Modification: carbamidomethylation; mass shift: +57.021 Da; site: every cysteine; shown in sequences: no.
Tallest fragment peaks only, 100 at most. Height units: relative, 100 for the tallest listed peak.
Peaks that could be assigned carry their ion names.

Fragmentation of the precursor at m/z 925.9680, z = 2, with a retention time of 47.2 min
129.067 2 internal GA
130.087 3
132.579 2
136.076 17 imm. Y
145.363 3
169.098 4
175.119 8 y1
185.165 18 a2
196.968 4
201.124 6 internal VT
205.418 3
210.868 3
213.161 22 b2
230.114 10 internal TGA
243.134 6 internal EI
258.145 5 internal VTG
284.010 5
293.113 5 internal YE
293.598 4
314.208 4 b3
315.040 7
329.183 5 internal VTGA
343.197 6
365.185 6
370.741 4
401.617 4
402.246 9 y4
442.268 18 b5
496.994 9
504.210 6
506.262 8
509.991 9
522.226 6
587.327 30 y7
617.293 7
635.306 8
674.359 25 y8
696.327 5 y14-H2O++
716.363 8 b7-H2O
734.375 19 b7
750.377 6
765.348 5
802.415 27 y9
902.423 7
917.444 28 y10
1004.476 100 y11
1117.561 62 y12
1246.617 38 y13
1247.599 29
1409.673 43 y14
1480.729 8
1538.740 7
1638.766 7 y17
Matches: {"LVTGAYEISDQSGGAGGLR": "99%"}
Modifications: none
Formula: C78H127N23O29
Calculated monoisotopic mass: 1849.9170 Da
From protein: Transmembrane emp24 domain-containing protein 10 (TMED10, P49755)
Location: 53-71
Organism: Homo sapiens
Measured neutral mass: 1849.921 Da
Order not shown by the fragments: L1-V2, G4-A5, G13-A15, G16-L18

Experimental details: The sample originates from Homo sapiens. The method of fragmentation was HCD.